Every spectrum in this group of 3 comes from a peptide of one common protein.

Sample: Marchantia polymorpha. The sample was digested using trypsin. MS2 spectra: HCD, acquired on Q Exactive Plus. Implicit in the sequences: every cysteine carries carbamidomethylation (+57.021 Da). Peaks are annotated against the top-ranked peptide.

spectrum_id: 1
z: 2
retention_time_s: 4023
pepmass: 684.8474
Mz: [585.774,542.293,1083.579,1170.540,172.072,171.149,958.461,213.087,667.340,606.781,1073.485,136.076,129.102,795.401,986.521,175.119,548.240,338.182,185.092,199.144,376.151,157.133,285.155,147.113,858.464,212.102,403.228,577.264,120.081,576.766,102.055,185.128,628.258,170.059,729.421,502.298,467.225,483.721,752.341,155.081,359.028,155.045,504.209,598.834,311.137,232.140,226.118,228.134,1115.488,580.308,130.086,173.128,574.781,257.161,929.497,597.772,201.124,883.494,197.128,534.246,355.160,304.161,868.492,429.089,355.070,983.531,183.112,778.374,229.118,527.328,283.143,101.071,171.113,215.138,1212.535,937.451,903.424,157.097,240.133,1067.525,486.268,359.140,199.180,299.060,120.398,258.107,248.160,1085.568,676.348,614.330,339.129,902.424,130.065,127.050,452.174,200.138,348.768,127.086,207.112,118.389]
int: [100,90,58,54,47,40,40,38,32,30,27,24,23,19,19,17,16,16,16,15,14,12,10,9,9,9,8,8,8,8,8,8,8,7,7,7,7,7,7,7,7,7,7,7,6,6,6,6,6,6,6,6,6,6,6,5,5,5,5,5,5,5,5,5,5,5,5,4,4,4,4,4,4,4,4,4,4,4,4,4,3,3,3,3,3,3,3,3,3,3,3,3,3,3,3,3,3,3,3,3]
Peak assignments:
y1 +R	175.119
y2 +Y	338.182
y3 +E	467.225
y4 +L	580.308
y5 +S	667.340
y6 +Q	795.401
y7 +Y	958.461
y8 +D	1073.485
y9 +P	1170.540
y9++	585.774
b2 +VV	199.144
y6-NH3	778.374
y9-H2O++	576.766
y9-NH3++	577.264
a2	171.149
internal PDY	376.151
internal PDYQ	504.209
immonium Q	101.071
immonium E	102.055
immonium Y	136.076
Possible identities:
#1 VVPDYQSLEYR	90%

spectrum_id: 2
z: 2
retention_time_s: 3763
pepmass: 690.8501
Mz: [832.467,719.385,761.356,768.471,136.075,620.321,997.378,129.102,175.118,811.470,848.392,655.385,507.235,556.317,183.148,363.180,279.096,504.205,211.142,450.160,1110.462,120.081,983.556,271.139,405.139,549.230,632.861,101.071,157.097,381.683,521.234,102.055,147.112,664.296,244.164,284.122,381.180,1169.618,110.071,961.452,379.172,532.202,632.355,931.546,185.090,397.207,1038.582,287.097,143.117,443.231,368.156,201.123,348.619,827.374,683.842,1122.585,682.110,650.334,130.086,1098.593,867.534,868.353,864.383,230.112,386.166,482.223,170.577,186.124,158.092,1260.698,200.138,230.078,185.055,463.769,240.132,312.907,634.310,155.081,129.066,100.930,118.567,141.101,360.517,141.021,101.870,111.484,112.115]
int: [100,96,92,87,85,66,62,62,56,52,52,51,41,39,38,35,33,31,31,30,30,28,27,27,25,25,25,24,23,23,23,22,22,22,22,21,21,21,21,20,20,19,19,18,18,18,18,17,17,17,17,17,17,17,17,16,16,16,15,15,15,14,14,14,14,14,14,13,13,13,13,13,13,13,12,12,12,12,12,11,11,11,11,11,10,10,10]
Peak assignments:
y1 +R	175.118
y3 +GM(+15.99)	379.172
y4 +Q	507.235
y5 +I	620.321
y6 +V	719.385
y7 +L	832.467
y8 +V	931.546
b2 +YD	279.096
b4 +GN	450.160
b5 +V	549.230
y1-NH3	158.092
y5-CH4SO	556.317
y6-CH4SO	655.385
y7-CH4SO	768.471
y8-CH4SO	867.534
b5-NH3	532.202
a5	521.234
internal GNV	271.139
internal DGN	287.097
internal DGNV	386.166
immonium Q	101.071
immonium Y	136.075
Possible identities:
#1 YDGNVLVIQGM(+15.99)R	99%
Likely interfering peptide: GPSESHSDAEILSPSVDGMR [z=3] - b2 155.081, y3 363.180, y7 761.356, y8 848.392, b10 997.378, b11 1110.462

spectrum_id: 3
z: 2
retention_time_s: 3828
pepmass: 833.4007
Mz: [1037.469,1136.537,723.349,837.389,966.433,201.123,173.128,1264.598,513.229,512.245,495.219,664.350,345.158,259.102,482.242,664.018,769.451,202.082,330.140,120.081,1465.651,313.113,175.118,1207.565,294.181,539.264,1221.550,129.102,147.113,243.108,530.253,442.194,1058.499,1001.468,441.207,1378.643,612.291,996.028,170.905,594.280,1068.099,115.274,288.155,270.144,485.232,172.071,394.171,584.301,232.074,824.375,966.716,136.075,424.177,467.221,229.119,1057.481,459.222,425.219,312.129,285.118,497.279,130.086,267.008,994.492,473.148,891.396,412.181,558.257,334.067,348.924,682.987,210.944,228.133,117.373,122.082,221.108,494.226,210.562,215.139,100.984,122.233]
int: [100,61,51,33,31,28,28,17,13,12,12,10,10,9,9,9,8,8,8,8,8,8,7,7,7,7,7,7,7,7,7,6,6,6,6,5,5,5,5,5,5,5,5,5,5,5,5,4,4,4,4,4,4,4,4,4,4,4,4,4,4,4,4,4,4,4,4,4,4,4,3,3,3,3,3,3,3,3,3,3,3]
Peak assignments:
y1 +K	147.113
y2 +F	294.181
y3 +M	425.219
y4 +G	482.242
y5 +G	539.264
y7 +PS	723.349
y8 +N	837.389
y9 +E	966.433
y10 +A	1037.469
y11 +V	1136.537
y12 +A	1207.565
y13 +G	1264.598
y14 +N	1378.643
b2 +SL	201.123
b3 +S	288.155
b5 +NG	459.222
b6 +A	530.253
y1-H2O	129.102
y1-NH3	130.086
b3-H2O	270.144
b5-H2O	441.207
b5-NH3	442.194
b6-H2O	512.245
b6-NH3	513.229
b7-NH3	612.291
a2	173.128
internal NG	172.071
internal SN	202.082
internal GAV	228.133
internal NGA	243.108
internal SNG	259.102
internal SNGA	330.140
internal AENP	412.181
immonium F	120.081
Possible identities:
#1 SLSNGAVAENPSGGMFK	99%

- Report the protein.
  Photolyase/cryptochrome alpha/beta domain-containing protein (AXG93_473s1220, A0A176W3P9).

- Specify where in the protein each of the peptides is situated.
  SLSNGAVAENPSGGMFK (243-259), VVPDYQSLEYR (540-550), YDGNVLVIQGMR (613-624).

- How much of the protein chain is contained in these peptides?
  Coverage: 40 of 729 residues, 5%.